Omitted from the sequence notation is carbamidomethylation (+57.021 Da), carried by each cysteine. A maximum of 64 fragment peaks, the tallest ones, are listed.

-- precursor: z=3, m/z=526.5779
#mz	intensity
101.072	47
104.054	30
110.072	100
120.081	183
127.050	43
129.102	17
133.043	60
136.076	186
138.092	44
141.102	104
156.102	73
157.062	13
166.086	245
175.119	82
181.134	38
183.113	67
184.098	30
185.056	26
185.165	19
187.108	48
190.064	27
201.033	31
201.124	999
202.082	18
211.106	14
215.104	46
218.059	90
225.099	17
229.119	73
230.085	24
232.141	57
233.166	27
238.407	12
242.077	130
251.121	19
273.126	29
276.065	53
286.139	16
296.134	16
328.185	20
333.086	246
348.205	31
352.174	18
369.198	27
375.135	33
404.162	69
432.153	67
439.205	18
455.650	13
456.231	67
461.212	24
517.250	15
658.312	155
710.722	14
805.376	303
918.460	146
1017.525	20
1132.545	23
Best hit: DLGCDVIFMASHGR
Confidence: 0.99
Modifications: only the fixed ones; Theoretical neutral mass: 1576.7126 Da; Precursor error: -0.5 ppm; Share of listed intensity explained: 68%; Bonds covered: 11 of 13; From protein: Universal stress protein (H16_A1211, Q0KCB9); Order not fixed by the main ion series: D1-L2, M9-A10
Explained peaks: 104.054 is imm M; 110.072 is imm H; 120.081 is imm F; 133.043 is imm C(cam); 175.119 is y1; 187.108 is int(DV-CO); 190.064 is int(GC-CO); 201.124 is a2; 211.106 is b2-H2O; 215.104 is int(DV); 218.059 is int(GC); 225.099 is int(SH); 229.119 is b2; 232.141 is y2; 276.065 is int(CD); 286.139 is b3; 296.134 is int(ASH); 328.185 is int(DVI); 333.086 is int(GCD); 352.174 is y3-NH3; 369.198 is y3; 375.135 is int(CDV); 432.153 is int(GCDV); 439.205 is y4-NH3; 456.231 is y4; 658.312 is y6; 805.376 is y7; 918.460 is y8; 1017.525 is y9; 1132.545 is y10

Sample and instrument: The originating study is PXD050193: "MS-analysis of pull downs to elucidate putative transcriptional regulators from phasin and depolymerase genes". Sampled organism(s): Cupriavidus necator H16. Sample details: strain: Re2058/pCB113 (derived from H16); material: promoter pull-down eluate from crude protein extract; medium: mineral salts medium with canola oil and urea; treatment: promoter DNA pull-down. Peptides were produced with trypsin as the protease. Note that the instrument was Q Exactive HF. These are deconvoluted peaks, so an ion of higher charge, the precursor included, can appear at its 1+ m/z.